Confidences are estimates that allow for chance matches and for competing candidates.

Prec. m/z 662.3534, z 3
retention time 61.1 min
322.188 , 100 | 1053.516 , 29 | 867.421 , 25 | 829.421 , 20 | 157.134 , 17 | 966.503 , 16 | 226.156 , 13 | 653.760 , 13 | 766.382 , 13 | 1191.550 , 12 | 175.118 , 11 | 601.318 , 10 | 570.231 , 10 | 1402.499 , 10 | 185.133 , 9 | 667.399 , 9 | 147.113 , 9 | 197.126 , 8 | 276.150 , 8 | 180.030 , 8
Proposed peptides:
* KPTIQVQHSVTEVTDFR (90%)
Monoisotopic mass: 1984.0378 Da
Explained intensity: 59%
Cleavages seen: 7 of 16
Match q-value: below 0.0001
From protein: Alpha-galactosidase (aga, A0A0H2ZLX3)
Position in protein: 83-99
Taxon: Streptococcus pneumoniae
Precursor neutral mass: 1984.038 Da
Stretches of unproven order: K1-P2, T3-H8, E12-D15
Explained peaks: 175.118: y1 | 322.188: y2 | 766.382: y6 | 867.421: y7 | 966.503: y8 | 1053.516: y9 | 226.156: b2

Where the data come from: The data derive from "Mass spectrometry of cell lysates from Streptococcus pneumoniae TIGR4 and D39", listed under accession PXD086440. Species in the dataset: Streptococcus pneumoniae TIGR4 and Streptococcus pneumoniae D39. Conditions of this sample: strain: TIGR4; genotype: wild type; material: cell lysate; extract: size-exclusion fractions 4-5, >10 kDa, SDS-PAGE band. The peptides come from proteins digested with trypsin. Spectra from Q Exactive HF.